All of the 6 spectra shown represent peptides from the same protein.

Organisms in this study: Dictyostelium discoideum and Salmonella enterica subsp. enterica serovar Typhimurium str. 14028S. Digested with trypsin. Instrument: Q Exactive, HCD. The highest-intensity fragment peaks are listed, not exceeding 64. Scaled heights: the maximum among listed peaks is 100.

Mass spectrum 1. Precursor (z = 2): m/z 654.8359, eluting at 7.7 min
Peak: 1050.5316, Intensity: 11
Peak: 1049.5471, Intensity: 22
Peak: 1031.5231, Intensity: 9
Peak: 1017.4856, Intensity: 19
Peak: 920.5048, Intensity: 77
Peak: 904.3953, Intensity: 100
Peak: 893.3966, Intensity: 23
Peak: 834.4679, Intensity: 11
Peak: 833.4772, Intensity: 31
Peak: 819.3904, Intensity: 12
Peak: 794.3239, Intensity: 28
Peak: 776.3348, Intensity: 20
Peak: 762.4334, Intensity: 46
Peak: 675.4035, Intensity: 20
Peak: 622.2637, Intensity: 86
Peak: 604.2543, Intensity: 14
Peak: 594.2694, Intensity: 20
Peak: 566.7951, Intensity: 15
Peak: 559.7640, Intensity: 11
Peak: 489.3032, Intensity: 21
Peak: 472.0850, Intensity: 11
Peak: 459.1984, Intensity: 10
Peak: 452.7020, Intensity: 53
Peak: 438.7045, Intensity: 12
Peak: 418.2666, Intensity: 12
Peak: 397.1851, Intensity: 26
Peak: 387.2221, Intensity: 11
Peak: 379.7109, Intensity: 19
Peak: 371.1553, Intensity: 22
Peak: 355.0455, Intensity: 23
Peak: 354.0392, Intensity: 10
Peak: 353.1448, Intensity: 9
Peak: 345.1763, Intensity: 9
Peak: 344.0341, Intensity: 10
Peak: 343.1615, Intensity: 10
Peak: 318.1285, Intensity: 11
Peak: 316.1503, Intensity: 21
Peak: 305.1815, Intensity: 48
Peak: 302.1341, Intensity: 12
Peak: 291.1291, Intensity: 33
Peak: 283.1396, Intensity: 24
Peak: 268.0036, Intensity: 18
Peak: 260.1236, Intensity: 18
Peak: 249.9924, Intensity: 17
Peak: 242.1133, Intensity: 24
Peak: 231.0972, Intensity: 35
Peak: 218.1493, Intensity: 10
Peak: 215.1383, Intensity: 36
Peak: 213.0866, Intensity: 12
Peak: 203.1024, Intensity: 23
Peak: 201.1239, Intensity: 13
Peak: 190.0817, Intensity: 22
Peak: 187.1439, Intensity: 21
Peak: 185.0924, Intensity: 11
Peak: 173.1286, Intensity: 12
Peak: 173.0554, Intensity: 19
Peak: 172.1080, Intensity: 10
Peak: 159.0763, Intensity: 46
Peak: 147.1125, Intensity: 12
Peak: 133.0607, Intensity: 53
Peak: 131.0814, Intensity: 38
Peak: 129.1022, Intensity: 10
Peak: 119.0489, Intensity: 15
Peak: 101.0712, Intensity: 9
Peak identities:
- y10, 920.5048
- y3, 305.1815
- y8, 762.4334
- b2, 159.0763
- a2, 131.0814
- y9, 833.4772
- b3-H2O, 242.1133
- y11, 1049.5471
- b4-H2O, 371.1553
- y5, 489.3032
- y7, 675.4035
- b3, 260.1236
- y12-H2O(2+), 566.7951
- y2-NH3, 201.1239
- y1, 147.1125
- internal ATE, 302.1341
- y4, 418.2666
- internal TES, 318.1285
- y2, 218.1493
- y1-H2O, 129.1022
- internal ASSV, 345.1763
Best candidate: SATESASSVAISAK 99%

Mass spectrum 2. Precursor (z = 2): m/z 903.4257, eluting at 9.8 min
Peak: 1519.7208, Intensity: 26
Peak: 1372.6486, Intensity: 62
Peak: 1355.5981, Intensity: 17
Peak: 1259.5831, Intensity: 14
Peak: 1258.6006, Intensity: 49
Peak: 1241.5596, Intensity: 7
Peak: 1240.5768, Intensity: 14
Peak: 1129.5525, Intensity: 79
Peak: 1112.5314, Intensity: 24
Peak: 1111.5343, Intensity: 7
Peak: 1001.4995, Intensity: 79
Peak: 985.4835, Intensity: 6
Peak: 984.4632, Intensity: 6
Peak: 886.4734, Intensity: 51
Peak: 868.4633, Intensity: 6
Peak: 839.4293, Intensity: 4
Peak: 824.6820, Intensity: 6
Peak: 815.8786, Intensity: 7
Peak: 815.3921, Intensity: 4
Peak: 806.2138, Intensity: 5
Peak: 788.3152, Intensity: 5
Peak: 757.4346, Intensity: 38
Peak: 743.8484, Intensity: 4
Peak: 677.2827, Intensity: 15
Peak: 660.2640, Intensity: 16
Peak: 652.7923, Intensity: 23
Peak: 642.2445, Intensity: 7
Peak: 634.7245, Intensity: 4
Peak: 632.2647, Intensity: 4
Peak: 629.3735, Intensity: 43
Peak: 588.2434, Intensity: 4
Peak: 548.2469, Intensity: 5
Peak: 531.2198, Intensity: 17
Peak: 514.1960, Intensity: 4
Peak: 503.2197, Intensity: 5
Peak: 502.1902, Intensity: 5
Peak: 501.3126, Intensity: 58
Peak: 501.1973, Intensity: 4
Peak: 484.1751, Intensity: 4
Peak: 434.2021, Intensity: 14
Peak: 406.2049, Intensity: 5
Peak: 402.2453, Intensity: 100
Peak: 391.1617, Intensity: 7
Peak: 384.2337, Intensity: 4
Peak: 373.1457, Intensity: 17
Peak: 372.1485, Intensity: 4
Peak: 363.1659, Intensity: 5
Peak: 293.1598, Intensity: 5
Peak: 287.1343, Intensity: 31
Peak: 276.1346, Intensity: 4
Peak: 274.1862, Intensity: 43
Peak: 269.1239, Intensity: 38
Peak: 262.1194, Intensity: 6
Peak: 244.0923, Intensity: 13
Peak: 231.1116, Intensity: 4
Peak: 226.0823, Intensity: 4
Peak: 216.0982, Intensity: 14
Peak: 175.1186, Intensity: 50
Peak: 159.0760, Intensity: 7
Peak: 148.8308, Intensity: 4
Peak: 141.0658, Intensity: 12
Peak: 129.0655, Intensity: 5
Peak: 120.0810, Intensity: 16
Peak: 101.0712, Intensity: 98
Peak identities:
- y3, 402.2453
- imm Q, 101.0712
- y8, 1001.4995
- y9, 1129.5525
- y11, 1372.6486
- y4, 501.3126
- y7, 886.4734
- y1, 175.1186
- y10, 1258.6006
- y5, 629.3735
- y2, 274.1862
- b3-H2O, 269.1239
- y6, 757.4346
- b3, 287.1343
- y12, 1519.7208
- y9-NH3, 1112.5314
- b5-NH3, 531.2198
- imm F, 120.0810
- b6-NH3, 660.2640
- b6, 677.2827
- internal SQ, 216.0982
- b4, 434.2021
- y10-H2O, 1240.5768
- internal NE, 244.0923
- b2-H2O, 141.0658
- y9-H2O, 1111.5343
- y13-NH3(2+), 815.8786
- internal FNE, 391.1617
- b2, 159.0760
- y10-NH3, 1241.5596
- internal FN, 262.1194
- y7-H2O, 868.4633
- y8-NH3, 984.4632
- a4, 406.2049
- b7-NH3, 788.3152
- b5, 548.2469
- internal SQF, 363.1659
- y13-H2O(2+), 815.3921
- internal QF, 276.1346
- internal NE-H2O, 226.0823
- y3-H2O, 384.2337
- internal NEQ, 372.1485
Best candidate: ASQFNEQDEQQVQVR 99%

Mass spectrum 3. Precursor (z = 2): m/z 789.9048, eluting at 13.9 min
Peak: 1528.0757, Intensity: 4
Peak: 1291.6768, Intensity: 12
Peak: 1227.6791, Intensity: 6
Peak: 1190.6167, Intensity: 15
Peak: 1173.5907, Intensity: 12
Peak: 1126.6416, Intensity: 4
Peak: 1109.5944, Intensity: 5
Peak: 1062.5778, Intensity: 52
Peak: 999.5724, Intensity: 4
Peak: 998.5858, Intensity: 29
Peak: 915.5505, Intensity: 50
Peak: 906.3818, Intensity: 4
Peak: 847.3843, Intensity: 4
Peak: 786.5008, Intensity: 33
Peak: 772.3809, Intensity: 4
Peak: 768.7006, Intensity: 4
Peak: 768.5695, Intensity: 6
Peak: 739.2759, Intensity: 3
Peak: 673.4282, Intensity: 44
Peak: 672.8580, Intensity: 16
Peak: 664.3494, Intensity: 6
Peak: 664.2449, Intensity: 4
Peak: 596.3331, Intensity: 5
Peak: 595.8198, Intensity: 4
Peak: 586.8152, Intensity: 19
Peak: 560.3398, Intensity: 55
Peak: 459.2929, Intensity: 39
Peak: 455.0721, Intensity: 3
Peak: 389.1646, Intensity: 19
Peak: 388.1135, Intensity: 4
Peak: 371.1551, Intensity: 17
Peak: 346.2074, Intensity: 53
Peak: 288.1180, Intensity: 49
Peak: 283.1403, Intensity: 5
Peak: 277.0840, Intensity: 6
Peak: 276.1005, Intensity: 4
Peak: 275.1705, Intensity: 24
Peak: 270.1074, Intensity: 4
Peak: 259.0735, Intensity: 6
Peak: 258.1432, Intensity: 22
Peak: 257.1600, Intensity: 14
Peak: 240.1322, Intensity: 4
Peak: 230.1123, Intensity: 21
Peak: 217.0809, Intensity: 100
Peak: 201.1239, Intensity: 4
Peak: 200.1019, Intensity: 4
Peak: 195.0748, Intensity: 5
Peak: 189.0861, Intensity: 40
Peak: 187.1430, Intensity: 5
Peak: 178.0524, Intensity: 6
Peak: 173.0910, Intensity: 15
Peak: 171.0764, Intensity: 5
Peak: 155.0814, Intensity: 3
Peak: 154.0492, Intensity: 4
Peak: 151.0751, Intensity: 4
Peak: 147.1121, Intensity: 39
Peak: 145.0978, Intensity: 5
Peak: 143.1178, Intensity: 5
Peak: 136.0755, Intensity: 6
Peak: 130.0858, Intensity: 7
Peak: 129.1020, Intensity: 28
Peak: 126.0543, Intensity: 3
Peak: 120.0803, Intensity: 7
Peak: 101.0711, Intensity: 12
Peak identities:
- b2, 217.0809
- y5, 560.3398
- y3, 346.2074
- y9, 1062.5778
- y8, 915.5505
- b3, 288.1180
- y6, 673.4282
- a2, 189.0861
- y4, 459.2929
- y1, 147.1121
- y7, 786.5008
- y9-CH4SO, 998.5858
- y1-H2O, 129.1020
- y2, 275.1705
- y2-NH3, 258.1432
- internal TQ, 230.1123
- y10-H2O(2+), 586.8152
- b4, 389.1646
- b4-H2O, 371.1551
- y12-H2O(2+), 672.8580
- internal AT, 173.0910
- y2-H2O, 257.1600
- y11, 1291.6768
- imm Q, 101.0711
- y1-NH3, 130.0858
- internal M(+15.99)E, 277.0840
- internal M(+15.99)E-H2O, 259.0735
- internal AT-CO, 145.0978
- internal AQ, 200.1019
- y10-CH4SO, 1126.6416
- b8, 906.3818
- internal QM(+15.99), 276.1005
- y10(2+), 595.8198
- b3-H2O, 270.1074
- internal AT-H2O, 155.0814
Best candidate: SEATQM(+15.99)ELLTLAQK 99%

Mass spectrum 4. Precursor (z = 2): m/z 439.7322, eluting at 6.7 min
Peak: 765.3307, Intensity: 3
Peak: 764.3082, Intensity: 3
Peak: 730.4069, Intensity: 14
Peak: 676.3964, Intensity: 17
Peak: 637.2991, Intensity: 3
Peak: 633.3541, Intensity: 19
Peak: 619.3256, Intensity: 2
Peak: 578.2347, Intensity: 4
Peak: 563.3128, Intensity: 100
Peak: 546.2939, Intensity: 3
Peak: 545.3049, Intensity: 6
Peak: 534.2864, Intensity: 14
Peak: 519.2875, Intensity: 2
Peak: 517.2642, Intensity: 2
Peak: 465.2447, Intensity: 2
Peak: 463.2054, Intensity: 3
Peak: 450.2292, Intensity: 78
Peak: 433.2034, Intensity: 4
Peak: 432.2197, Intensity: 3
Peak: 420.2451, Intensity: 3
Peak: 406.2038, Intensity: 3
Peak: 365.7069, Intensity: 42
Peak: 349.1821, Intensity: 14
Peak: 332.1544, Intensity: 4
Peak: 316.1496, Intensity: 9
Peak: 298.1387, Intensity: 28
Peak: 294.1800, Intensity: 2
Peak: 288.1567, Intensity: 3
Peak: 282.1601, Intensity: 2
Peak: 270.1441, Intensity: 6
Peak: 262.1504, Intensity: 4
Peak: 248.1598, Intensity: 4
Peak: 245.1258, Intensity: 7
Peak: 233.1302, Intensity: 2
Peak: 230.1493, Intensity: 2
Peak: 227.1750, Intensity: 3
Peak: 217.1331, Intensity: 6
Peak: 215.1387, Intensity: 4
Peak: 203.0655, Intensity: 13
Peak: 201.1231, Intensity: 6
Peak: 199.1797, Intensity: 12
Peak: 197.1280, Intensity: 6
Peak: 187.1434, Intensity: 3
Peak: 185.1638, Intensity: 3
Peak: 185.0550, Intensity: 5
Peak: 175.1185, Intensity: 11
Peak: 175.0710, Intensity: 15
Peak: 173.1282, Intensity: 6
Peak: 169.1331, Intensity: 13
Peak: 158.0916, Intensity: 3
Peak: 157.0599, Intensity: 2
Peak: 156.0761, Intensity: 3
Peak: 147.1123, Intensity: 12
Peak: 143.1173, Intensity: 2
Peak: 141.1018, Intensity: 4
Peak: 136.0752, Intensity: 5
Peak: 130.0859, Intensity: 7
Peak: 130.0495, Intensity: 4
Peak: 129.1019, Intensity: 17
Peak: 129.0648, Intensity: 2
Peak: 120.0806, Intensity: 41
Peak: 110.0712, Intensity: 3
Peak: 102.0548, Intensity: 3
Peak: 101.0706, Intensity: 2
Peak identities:
- y5, 563.3128
- y4, 450.2292
- b3-H2O, 298.1387
- y6, 676.3964
- a2, 175.0710
- y3, 349.1821
- b2, 203.0655
- internal II-CO, 199.1797
- y1, 175.1185
- b3, 316.1496
- y2-NH3, 245.1258
- internal IT-H2O, 197.1280
- y5-H2O, 545.3049
- internal SI-CO, 173.1282
- internal SI, 201.1231
- b2-H2O, 185.0550
- y3-NH3, 332.1544
- y4-NH3, 433.2034
- internal IT, 215.1387
- y2, 262.1504
- y1-NH3, 158.0916
- y4-H2O, 432.2197
- internal II, 227.1750
- a3, 288.1567
- internal IT-CO, 187.1434
- y5(2+), 282.1601
Best candidate: DSIITSSR 99%

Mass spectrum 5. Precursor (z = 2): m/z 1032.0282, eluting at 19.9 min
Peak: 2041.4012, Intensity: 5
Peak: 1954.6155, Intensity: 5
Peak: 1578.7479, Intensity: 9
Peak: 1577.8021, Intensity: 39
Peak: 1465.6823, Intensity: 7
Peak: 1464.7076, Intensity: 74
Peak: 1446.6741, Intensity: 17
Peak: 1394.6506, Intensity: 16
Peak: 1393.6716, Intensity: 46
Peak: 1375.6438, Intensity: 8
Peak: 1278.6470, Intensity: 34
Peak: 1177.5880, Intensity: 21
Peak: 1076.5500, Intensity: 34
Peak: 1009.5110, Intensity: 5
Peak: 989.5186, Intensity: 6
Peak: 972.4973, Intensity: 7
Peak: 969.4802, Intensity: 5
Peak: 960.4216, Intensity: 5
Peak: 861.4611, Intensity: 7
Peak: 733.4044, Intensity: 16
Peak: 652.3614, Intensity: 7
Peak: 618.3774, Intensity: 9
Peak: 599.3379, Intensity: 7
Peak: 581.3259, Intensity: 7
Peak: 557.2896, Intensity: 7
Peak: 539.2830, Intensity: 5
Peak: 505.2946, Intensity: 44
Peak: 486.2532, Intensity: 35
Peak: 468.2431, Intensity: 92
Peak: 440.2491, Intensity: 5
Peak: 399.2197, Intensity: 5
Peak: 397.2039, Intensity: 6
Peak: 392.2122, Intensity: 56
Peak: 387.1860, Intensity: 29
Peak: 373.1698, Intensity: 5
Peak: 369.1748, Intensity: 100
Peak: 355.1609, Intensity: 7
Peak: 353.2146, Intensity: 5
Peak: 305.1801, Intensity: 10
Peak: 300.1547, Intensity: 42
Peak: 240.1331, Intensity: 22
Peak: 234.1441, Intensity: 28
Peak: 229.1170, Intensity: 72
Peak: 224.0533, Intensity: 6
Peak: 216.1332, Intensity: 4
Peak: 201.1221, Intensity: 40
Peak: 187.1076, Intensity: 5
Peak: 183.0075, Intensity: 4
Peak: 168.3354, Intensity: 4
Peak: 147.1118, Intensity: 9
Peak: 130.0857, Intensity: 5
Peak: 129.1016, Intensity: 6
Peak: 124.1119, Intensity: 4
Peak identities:
- b4-H2O, 369.1748
- b5-H2O, 468.2431
- y14, 1464.7076
- b2, 229.1170
- y4, 392.2122
- y13, 1393.6716
- y5, 505.2946
- b3, 300.1547
- a2, 201.1221
- y15, 1577.8021
- b5, 486.2532
- y10, 1076.5500
- y12, 1278.6470
- b4, 387.1860
- y2, 234.1441
- y11, 1177.5880
- y7, 733.4044
- y3, 305.1801
- y1, 147.1118
- y6, 618.3774
- b6, 599.3379
- b6-H2O, 581.3259
- b7-H2O, 652.3614
- y8, 861.4611
- y9-NH3, 972.4973
- y9, 989.5186
- y1-H2O, 129.1016
- y1-NH3, 130.0857
- b10-H2O, 969.4802
- internal SV, 187.1076
- internal VLAD, 399.2197
- y2-H2O, 216.1332
Best candidate: DIASVLADTTSQQDILSASK 99%

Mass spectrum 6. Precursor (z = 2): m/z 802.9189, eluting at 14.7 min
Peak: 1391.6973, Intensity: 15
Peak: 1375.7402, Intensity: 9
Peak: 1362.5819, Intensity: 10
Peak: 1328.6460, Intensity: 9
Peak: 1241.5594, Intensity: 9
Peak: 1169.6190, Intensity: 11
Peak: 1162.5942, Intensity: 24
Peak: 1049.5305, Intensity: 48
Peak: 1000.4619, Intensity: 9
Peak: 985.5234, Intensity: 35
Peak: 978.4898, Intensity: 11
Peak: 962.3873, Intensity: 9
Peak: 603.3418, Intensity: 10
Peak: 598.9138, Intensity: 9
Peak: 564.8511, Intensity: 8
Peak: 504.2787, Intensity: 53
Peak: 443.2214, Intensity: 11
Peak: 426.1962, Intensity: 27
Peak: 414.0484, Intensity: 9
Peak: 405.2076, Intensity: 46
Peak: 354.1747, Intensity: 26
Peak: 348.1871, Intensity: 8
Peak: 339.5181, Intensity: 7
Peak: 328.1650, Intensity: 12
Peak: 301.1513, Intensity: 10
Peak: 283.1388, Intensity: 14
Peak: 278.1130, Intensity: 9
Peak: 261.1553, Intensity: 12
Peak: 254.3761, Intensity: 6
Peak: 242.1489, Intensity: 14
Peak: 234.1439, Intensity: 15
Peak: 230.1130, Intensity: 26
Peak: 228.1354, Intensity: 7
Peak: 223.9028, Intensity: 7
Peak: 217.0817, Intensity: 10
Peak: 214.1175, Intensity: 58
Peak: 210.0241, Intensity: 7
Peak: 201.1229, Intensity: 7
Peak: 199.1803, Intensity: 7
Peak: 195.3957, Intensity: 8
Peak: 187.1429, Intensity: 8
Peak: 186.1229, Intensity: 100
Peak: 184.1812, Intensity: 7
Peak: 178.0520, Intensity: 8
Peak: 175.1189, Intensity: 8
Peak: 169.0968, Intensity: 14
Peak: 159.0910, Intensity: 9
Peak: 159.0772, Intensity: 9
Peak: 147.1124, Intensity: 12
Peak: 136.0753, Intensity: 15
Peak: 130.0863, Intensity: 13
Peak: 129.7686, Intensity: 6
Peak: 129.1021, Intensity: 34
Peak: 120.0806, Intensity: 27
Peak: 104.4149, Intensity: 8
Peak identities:
- a2, 186.1229
- b2, 214.1175
- y5, 504.2787
- y10, 1049.5305
- y4, 405.2076
- y10-CH4SO, 985.5234
- y1-H2O, 129.1021
- b5-NH3, 426.1962
- b4-H2O, 354.1747
- internal SAA, 230.1130
- y11, 1162.5942
- y2, 234.1439
- y14, 1391.6973
- b3-H2O, 283.1388
- y1-NH3, 130.0863
- y1, 147.1124
- y9, 978.4898
- b5, 443.2214
- y6, 603.3418
- b3, 301.1513
- internal SA, 159.0772
- y3, 348.1871
Best candidate: NVSAAIADM(+15.99)LVVGNSK 99%

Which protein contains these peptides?
Talin-A (talA, P0CE95, Dictyostelium discoideum).